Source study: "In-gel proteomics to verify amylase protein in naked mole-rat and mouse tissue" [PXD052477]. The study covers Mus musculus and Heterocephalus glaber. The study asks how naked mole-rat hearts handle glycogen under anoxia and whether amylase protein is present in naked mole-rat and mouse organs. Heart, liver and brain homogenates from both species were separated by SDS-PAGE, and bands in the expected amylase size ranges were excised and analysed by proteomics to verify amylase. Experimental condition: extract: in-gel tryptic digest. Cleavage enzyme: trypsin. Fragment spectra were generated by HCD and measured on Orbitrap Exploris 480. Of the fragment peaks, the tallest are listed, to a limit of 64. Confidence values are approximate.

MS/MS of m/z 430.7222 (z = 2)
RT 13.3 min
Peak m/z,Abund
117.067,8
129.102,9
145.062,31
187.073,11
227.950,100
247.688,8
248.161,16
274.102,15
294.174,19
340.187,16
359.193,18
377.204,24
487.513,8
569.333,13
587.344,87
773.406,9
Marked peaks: {"117.067": "a2", "129.102": "y1-H2O", "145.062": "b2", "187.073": "internal GE", "248.161": "y2", "274.102": "b3", "294.174": "y5²⁺", "340.187": "internal EPI", "359.193": "y3-H2O", "377.204": "y3", "569.333": "y5-H2O", "587.344": "y5", "773.406": "y7"}
Candidate peptides:
#1 SGEPIETK (confidence 99%)
PTMs: none
Molecular formula: C36H61N9O15
Calculated mass: 859.4287 Da
Intensity explained: 70%
Bond coverage: 5 of 7
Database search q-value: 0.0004